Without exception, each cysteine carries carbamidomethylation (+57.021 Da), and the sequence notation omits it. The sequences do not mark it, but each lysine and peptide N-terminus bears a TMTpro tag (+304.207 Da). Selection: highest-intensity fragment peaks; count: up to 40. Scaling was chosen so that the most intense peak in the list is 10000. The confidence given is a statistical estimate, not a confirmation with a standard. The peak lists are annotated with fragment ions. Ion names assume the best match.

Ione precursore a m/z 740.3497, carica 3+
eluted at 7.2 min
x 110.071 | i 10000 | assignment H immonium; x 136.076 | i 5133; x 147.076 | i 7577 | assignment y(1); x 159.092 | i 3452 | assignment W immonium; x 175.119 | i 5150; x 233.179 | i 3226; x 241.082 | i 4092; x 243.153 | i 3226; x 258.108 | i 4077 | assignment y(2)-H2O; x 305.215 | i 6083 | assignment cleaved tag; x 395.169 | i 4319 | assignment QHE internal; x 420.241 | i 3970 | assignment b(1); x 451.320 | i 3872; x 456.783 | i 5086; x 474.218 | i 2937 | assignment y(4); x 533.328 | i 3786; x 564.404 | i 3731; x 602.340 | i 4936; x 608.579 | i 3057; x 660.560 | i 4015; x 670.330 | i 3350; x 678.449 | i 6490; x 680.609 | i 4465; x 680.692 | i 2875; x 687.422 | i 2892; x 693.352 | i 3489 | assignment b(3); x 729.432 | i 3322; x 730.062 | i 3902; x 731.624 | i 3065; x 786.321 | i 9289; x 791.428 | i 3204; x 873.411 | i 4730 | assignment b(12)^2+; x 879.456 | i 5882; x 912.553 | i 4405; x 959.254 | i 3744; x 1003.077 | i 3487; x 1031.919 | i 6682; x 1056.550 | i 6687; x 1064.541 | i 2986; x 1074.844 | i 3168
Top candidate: DSWWSSGLQHEQPTEQ
Confidence: 90%
Calculated monoisotopic mass: 2218.0252 Da
Bond coverage: 4 of 15
Species: Homo sapiens
Residues whose order the peaks leave open: S2-W3, W4-Q12, P13-E15

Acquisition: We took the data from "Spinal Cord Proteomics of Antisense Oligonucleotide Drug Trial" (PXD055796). Species of origin: Homo sapiens. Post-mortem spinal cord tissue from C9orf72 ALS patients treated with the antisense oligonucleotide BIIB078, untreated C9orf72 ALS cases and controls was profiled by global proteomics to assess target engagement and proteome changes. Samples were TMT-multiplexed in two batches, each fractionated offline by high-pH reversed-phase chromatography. Experimental condition: run type: fraction series; material: spinal cord tissue; extract: high-pH reversed-phase peptide fraction; fraction: 60. enzyme=trypsin. Instrument and fragmentation method: Orbitrap Astral, HCD.